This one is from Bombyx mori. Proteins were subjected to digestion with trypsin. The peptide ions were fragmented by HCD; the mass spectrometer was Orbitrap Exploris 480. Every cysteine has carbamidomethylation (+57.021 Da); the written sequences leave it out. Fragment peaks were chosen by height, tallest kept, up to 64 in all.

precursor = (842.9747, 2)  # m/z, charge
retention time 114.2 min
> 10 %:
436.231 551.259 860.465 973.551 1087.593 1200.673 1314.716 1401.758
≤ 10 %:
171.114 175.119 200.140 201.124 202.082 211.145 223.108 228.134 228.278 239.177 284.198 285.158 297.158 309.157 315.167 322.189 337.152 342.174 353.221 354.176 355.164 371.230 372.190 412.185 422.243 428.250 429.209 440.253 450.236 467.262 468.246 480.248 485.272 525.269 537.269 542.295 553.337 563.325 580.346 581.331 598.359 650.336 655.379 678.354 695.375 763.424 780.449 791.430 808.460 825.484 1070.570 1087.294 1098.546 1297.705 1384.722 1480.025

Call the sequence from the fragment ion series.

The precursor sits at m/z 842.9747 with charge 2+, so the neutral mass is 1683.935 Da.

y ions read from the C-terminal end; the starting point is water plus a proton (19.018):
y1 175.119: +156.101 = R
y2 322.189: +147.070 = F
y3 436.231: +114.042 = N
y4 551.259: +115.028 = D
y5 650.336: +99.077 = V
y7 860.465: +210.129 = possibly L/I + P (order not shown)
y8 973.551: +113.086 = L/I
y9 1087.593: +114.042 = N
y10 1200.673: +113.080 = L/I
y11 1314.716: +114.043 = N
y12 1401.758: +87.042 = S
Beyond the last y ion, up to the whole peptide (MH+): 283.18 = a gap, not read here

Start at 1.007 (a proton) and follow the b series from the N-terminus:
b2 171.114: +170.107 = possibly A + V, or G + L/I (order not shown)
b3 284.198: +113.084 = L/I
b4 371.230: +87.032 = S
b5 485.272: +114.042 = N
b6 598.359: +113.087 = L/I
b8 825.484: +227.125 = possibly A + R, or L/I + N, or Q + V (order not shown)

From these steps alone: [gap 170.107]LSNLNL[gap 210.129]VDNFR. Read L as L or I.

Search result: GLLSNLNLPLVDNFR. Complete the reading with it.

GL weighs 170.106, for the gap of 170.107.
PL weighs 210.137, for the gap of 210.129.
The peptide's calculated mass is 1683.931 Da.

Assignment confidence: secure
Annotation:
175.119 y1
322.189 y2
436.231 y3
551.259 y4
650.336 y5
860.465 y7
973.551 y8
1087.593 y9
1200.673 y10
1314.716 y11
1401.758 y12
171.114 b2
284.198 b3
371.230 b4
485.272 b5
598.359 b6
825.484 b8
1070.570 y9-NH3
1297.705 y11-NH3
1384.722 y12-NH3
353.221 b4-H2O
467.262 b5-H2O
468.246 b5-NH3
580.346 b6-H2O
581.331 b6-NH3
695.375 b7-NH3
808.460 b8-NH3
200.140 NL-CO internal
201.124 LS internal
202.082 SN internal
211.145 LP internal
228.134 NL internal
297.158 LSN-H2O internal
315.167 LSN internal
428.250 LLSN internal
429.209 SNLN internal